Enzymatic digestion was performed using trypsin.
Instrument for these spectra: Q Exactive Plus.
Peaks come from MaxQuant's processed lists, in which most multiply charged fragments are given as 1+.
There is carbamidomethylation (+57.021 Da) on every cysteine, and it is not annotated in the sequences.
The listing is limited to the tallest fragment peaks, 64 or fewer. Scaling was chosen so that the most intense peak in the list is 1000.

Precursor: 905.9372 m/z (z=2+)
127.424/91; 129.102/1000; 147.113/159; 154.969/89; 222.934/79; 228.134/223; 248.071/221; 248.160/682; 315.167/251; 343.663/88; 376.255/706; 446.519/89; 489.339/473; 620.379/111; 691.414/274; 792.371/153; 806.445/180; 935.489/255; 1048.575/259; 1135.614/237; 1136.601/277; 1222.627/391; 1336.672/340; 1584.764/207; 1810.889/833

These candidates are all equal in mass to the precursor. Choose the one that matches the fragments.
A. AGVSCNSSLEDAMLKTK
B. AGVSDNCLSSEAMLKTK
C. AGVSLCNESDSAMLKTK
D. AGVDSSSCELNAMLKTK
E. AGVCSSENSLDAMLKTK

A - AGVSCNSSLEDAMLKTK. Number of matched b and y ions: 15 for A, 9 for B, 9 for C, 8 for D and 10 for E.

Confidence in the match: 99%
Ions assigned:
147.113,y1 +K
248.160,y2 +T
376.255,y3 +K
489.339,y4 +L
620.379,y5 +M
691.414,y6 +A
806.445,y7 +D
935.489,y8 +E
1048.575,y9 +L
1135.614,y10 +S
1222.627,y11 +S
1336.672,y12 +N
792.371,y14^2+ +SC
228.134,b3 +AGV
315.167,b4 +S
129.102,y1-H2O
248.071,int(SC)